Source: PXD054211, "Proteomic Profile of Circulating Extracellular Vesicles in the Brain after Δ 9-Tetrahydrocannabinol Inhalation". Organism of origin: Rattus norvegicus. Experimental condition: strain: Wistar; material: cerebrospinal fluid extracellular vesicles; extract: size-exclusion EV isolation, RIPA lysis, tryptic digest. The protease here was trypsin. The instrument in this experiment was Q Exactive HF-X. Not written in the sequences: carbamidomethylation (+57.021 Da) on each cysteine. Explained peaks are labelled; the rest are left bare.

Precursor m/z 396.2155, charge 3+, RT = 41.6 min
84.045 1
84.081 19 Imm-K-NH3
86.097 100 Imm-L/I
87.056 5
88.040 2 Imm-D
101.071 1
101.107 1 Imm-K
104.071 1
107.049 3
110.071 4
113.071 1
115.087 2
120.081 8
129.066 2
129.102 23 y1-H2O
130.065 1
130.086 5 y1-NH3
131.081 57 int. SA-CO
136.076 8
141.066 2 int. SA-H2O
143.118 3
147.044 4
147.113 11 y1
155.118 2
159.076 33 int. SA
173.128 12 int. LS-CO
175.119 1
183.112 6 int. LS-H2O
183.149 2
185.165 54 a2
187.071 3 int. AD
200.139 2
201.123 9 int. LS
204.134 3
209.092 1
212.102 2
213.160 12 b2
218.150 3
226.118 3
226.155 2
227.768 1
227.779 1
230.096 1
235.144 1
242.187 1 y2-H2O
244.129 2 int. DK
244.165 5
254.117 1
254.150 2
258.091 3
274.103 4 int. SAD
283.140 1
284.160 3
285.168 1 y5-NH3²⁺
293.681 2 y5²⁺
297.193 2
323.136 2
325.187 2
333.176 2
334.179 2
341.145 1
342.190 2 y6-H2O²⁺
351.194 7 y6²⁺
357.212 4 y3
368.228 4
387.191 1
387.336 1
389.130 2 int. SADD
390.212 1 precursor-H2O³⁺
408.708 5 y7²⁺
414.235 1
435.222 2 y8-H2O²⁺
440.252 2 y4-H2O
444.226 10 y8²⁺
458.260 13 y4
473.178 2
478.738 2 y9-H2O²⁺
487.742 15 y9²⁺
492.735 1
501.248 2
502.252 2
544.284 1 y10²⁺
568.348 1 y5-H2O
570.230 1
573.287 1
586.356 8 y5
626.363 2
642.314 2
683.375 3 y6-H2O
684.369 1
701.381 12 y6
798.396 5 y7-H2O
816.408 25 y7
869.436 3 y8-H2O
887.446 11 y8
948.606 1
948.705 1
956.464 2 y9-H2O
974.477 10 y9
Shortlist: {"VLSADDKTN[Ammonia-loss]IK": 0.75}